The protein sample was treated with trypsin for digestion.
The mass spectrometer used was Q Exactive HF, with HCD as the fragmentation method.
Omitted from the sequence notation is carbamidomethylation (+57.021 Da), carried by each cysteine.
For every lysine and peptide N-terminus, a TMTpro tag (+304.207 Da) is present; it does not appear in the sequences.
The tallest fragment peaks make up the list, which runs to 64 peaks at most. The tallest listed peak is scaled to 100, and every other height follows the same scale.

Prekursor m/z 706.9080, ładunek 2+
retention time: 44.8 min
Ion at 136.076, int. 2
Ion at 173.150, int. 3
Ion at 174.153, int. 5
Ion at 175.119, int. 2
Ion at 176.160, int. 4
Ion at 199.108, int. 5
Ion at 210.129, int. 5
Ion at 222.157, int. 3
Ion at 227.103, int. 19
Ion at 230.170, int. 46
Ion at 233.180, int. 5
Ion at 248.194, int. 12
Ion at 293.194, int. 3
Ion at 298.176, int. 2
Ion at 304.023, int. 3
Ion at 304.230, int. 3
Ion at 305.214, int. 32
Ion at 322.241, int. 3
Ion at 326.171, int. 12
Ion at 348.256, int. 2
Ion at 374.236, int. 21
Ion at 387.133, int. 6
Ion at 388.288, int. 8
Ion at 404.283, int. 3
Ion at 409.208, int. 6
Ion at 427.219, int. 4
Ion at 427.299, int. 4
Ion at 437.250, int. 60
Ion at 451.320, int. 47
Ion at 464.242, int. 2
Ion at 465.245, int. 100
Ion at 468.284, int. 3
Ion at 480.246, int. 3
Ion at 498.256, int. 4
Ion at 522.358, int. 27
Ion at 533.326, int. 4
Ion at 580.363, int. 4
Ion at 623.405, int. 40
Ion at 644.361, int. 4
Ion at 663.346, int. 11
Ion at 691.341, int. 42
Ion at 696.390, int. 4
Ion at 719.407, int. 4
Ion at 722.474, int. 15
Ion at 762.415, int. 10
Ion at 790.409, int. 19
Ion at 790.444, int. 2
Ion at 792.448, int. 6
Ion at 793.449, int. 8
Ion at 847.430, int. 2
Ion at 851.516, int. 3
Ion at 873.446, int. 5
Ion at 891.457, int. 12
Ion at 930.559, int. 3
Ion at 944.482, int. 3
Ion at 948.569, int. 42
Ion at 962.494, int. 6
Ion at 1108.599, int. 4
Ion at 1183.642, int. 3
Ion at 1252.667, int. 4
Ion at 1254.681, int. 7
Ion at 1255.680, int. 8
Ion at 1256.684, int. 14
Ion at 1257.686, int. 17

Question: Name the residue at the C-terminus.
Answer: Lysine, written K.

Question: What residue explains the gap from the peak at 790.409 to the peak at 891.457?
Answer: Peak-to-peak difference 101.048; matches threonine (T), residue mass 101.048.

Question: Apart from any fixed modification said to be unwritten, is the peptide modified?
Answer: No reportable modification.

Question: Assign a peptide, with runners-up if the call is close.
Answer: CPEVTAK
Estimated probability: 0.99

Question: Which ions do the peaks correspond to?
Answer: 199.108 -> internal PE-CO | 227.103 -> internal PE | 305.214 -> whole tag | 326.171 -> internal PEV | 427.219 -> internal PEVT | 437.250 -> a1 | 451.320 -> y1 | 465.245 -> b1 | 498.256 -> internal PEVTA | 522.358 -> y2 | 623.405 -> y3 | 663.346 -> a3 | 691.341 -> b3 | 722.474 -> y4 | 762.415 -> a4 | 790.409 -> b4 | 851.516 -> y5 | 873.446 -> b5-H2O | 891.457 -> b5 | 930.559 -> y6-H2O | 944.482 -> b6-H2O | 948.569 -> y6 | 962.494 -> b6

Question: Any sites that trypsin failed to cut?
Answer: There are none.

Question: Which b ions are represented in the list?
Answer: b1, b3, b4, b5 and b6.

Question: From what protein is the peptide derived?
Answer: Cytochrome P450 2C6 (Cyp2c6, P05178), residues 316 to 322; number of other genes with the same peptide: 1.